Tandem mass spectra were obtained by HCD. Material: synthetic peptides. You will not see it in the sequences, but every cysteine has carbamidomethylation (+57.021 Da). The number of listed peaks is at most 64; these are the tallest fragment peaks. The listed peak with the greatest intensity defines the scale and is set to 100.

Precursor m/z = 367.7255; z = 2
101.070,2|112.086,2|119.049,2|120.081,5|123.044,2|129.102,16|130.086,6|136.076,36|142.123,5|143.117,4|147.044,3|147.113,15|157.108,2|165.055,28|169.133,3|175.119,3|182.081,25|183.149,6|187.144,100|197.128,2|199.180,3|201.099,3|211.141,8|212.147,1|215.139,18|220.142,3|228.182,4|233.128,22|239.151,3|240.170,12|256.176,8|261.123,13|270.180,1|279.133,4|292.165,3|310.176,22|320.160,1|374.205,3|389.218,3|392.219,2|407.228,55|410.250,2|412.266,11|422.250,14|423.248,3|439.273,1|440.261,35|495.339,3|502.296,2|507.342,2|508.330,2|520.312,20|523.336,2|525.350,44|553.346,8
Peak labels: [(147.113, "y1 +K"), (310.176, "y2 +Y"), (407.228, "y3 +P"), (520.312, "y4 +I"), (215.139, "b2 +TI"), (129.102, "y1-H2O"), (130.086, "y1-NH3"), (292.165, "y2-H2O"), (389.218, "y3-H2O"), (197.128, "b2-H2O"), (187.144, "a2"), (233.128, "internal PY-CO"), (261.123, "internal PY"), (374.205, "internal IPY"), (136.076, "imm(Y)")]
Likeliest peptide: TIIPYK (0.90)
Modifications: none
Chemical formula: C36H59N7O9
Monoisotopic mass: 733.4374 Da
Matched intensity: 55%
Neutral mass: 733.436 Da
Stretches of unproven order: T1-I2